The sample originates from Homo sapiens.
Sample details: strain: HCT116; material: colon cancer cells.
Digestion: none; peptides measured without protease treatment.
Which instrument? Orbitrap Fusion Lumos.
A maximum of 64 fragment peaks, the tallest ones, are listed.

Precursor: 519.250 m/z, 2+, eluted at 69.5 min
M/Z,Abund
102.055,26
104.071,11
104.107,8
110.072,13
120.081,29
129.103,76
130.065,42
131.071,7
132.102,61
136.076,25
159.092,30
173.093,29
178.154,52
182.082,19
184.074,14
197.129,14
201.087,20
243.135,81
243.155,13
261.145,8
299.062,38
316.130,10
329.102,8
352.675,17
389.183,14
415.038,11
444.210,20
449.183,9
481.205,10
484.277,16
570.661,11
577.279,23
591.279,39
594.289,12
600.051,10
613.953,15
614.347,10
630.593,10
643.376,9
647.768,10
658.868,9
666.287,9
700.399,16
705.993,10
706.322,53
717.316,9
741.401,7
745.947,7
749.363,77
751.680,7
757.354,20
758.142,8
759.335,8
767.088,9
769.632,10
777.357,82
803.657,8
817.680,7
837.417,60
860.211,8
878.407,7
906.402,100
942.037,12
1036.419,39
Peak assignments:
132.102,y1+
261.145,y2+
594.289,y4+
837.417,y6+
201.087,b2+
444.210,b4+
591.279,b5+
777.357,b6+
389.183,b6++
906.402,b7+
243.135,y2-H2O+
173.093,a2+
749.363,a6+
878.407,a7+
316.130,int(WE)
449.183,int(DFW)
577.279,int(KDFW)
102.055,immonium E
120.081,immonium F
159.092,immonium W
Proposed peptides:
1) AEKDFWEL	confident, 98%
PTMs: none | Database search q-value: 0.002 | Protein match: DNA-dependent protein kinase catalytic subunit (PRKDC, P78527) | Position in protein: 2989-2996 | Taxon: Homo sapiens | Stretches of unproven order: A1-E2, K3-D4